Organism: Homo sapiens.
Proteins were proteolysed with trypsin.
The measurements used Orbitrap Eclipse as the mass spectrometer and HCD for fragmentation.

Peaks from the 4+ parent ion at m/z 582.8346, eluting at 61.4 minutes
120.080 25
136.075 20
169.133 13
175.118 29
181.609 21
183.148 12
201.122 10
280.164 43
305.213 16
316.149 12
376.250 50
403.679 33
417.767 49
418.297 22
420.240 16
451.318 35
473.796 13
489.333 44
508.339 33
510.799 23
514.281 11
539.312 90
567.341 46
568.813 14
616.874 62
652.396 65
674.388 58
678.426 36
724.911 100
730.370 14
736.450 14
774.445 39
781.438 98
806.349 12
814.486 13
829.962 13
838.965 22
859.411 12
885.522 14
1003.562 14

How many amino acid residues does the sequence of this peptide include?
Peptide length = 18 residues.

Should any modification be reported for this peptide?
The answer is yes: a TMTpro tag on the N-terminus.

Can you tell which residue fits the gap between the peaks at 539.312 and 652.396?
The interval measures 113.084 and matches leucine or isoleucine (L/I), residue mass 113.084.

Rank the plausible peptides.
[TMTpro]-AYLEVTDVIADRPPPVIR [confident]

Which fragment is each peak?
136.075 (Imm-Y) | 175.118 (y1) | 201.122 (internal-VT) | 305.213 (tag ion) | 316.149 (internal-VTD) | 376.250 (b1) | 417.767 (y7 2+) | 510.799 (y9 2+) | 539.312 (b2) | 567.341 (y10 2+) | 616.874 (y11 2+) | 652.396 (b3) | 674.388 (y12 2+) | 678.426 (y6) | 724.911 (y13 2+) | 774.445 (y14 2+) | 781.438 (b4) | 829.962 (y15-H2O 2+) | 838.965 (y15 2+) | 1003.562 (y9-NH3)

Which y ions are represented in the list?
y1, y6, y7, y9, y10, y11, y12, y13, y14 and y15.

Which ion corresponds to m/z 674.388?
Ion y12 2+ is the peak at m/z 674.388: the last 12 residues (DVIADRPPPVIR), charge 2+.

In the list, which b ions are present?
b1, b2, b3 and b4.

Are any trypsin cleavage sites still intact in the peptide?
It has none.